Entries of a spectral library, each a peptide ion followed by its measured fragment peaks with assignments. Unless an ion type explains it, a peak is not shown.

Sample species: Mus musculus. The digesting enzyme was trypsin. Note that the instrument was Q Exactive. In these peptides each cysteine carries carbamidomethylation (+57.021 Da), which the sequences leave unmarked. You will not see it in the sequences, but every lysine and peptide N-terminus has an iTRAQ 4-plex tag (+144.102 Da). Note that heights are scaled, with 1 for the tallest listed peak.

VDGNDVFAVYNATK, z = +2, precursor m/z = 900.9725
120.081	0.13 F immonium
136.076	0.29 Y immonium
145.109	0.50 tag ion
216.182	0.10 a1
244.177	0.17 b1
247.144	0.04 int. VF
278.113	0.06 int. YN
287.099	0.04 int. DGN
291.215	0.48 y1
318.180	0.06 int. VFA
359.204	0.22 b2
374.252	0.05 y2-18
392.263	0.36 y2
402.125	0.05 int. DGND
416.227	0.04 b3
463.299	0.22 y3
502.274	0.06 a4
530.268	0.22 b4
560.316	0.05 y4-17
577.342	0.21 y4
628.271	0.08 b5-17
645.297	1.00 b5
716.370	0.06 a6
723.382	0.05 y5-17
740.406	0.33 y5
744.366	0.37 b6
839.476	0.10 y6
891.434	0.22 b7
910.513	0.10 y7
962.469	0.17 b8
1057.578	0.11 y8
Match confidence: 99%

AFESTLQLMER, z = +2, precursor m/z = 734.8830
101.071	0.07 Q immonium
112.087	0.06 R-17 immonium
120.081	0.15 F immonium
145.108	0.54 tag ion
158.092	0.14 y1-17
175.119	1.00 y1
188.151	0.42 a1
197.128	0.09 int. TL-18
215.139	0.08 int. TL
216.146	0.61 b1
242.150	0.18 int. LQ
261.090	0.13 int. ME
277.118	0.07 int. FE
287.135	0.13 y2-17
304.161	0.10 y2
335.219	0.11 a2
343.197	0.07 int. TLQ
363.215	0.19 b2
418.176	0.13 y3-17
430.229	0.07 int. STLQ
435.202	0.13 y3
464.263	0.15 a3
492.257	0.37 b3
531.258	0.08 y4-17
548.286	0.14 y4
561.277	0.12 b4-18
579.289	0.13 b4
659.319	0.08 y5-17
662.328	0.30 b5-18
676.345	0.18 y5
680.338	0.18 b5
775.412	0.13 b6-18
789.429	0.24 y6
793.423	0.10 b6
890.478	0.23 y7
921.481	0.17 b7
977.509	0.77 y8
1088.533	0.08 y9-18
1106.550	0.47 y9
1253.619	0.68 y10
Match confidence: 99%